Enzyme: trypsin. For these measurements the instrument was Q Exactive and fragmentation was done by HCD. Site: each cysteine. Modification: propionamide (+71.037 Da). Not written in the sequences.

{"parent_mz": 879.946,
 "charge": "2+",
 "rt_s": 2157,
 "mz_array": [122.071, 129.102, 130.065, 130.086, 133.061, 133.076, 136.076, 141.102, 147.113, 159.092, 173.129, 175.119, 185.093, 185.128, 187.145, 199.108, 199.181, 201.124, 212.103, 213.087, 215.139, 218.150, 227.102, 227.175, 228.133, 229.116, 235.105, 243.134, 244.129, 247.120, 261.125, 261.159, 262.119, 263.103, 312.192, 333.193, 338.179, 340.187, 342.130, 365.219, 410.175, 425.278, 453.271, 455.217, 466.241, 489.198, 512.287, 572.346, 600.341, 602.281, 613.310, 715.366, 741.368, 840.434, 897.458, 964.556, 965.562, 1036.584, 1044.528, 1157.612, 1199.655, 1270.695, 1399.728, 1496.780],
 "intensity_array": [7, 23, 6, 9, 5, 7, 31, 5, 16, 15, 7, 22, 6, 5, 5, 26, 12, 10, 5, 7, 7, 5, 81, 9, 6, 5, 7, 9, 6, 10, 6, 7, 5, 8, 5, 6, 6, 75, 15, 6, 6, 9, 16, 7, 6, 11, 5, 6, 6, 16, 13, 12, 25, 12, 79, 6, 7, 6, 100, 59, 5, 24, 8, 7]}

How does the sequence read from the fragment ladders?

For precursor m/z 879.946 and charge 2+: neutral mass 1757.877 Da.

y ions: C-terminus first, starting mass water plus a proton (19.018):
y1 175.119: +156.101 = R
y2 338.179: +163.060 = Y
y3 466.241: +128.062 = Q
y4 613.310: +147.069 = F
y5 741.368: +128.058 = Q
y6 840.434: +99.066 = V
y7 897.458: +57.024 = G
y8 1044.528: +147.070 = F
y9 1157.612: +113.084 = L/I
y10 1270.695: +113.083 = L/I
y11 1399.728: +129.033 = E
y12 1496.780: +97.052 = P
Intact peptide (MH+) less the final y ion: 262.10 = a gap, perhaps D + F

b series, read from the N-terminus, beginning at a proton (1.007):
b2 263.103: +262.096 = a gap, perhaps D + F, or M + M
b4 489.198: +226.095 = a gap, perhaps E + P
b5 602.281: +113.083 = L/I
b6 715.366: +113.085 = L/I

Result: [262.096]PELLFGVQFQYR, incomplete where a mass is shown. Any L could be I.

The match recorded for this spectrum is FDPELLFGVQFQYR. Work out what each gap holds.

262.096: FD, 262.095 by calculation
Its calculated mass is 1757.878 Da, and the precursor gives 1757.877.

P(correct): 99%
Marked peaks: 175.119 [y1], 338.179 [y2], 466.241 [y3], 613.310 [y4], 741.368 [y5], 840.434 [y6], 897.458 [y7], 1044.528 [y8], 1157.612 [y9], 1270.695 [y10], 1399.728 [y11], 1496.780 [y12], 263.103 [b2], 489.198 [b4], 602.281 [b5], 715.366 [b6], 235.105 [a2], 185.093 [internal-DP-CO], 199.108 [internal-PE-CO], 199.181 [internal-LL-CO], 213.087 [internal-DP], 215.139 [internal-EL-CO], 227.102 [internal-PE], 227.175 [internal-LL], 228.133 [internal-VQ], 243.134 [internal-EL], 261.159 [internal-LF], 340.187 [internal-PEL], 342.130 [internal-DPE], 453.271 [internal-PELL], 600.341 [internal-PELLF], 136.076 [imm Y]